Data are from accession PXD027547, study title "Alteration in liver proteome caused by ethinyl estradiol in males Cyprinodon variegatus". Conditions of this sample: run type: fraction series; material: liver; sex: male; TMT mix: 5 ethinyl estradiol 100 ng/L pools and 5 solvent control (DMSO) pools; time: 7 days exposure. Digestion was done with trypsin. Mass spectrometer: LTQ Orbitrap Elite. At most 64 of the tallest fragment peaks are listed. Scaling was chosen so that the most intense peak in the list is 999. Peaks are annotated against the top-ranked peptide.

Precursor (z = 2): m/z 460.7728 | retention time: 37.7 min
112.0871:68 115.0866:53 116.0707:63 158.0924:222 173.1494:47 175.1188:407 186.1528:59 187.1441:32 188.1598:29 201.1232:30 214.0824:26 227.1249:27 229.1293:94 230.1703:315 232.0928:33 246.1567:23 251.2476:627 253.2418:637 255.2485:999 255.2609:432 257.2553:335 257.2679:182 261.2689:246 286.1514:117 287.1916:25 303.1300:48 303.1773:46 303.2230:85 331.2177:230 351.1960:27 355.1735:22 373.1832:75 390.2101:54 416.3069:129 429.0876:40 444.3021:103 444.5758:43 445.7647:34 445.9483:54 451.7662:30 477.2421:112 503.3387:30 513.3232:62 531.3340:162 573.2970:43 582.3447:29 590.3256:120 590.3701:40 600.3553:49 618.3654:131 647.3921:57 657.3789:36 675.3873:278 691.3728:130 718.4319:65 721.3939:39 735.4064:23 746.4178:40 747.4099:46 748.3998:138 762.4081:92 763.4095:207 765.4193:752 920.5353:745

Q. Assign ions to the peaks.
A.
mz,ion
175.1188,y1
246.1567,y2
303.1773,y3
390.2101,y4
477.2421,y5
590.3256,y6
331.2177,b1
444.3021,b2
531.3340,b3
618.3654,b4
675.3873,b5
746.4178,b6
158.0924,y1-17
229.1293,y2-17
286.1514,y3-17
373.1832,y4-17
573.2970,y6-17
513.3232,b3-18
600.3553,b4-18
657.3789,b5-18
303.2230,a1
416.3069,a2
503.3387,a3
590.3701,a4
647.3921,a5
718.4319,a6
451.7662,precursor-18^2+
920.5353,precursor
214.0824,SSG-18 internal
232.0928,SSG internal
303.1300,SSGA internal
112.0871,immonium R-17
230.1703,whole tag

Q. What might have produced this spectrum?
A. [+229.1629]-TISSGAR
How sure: firm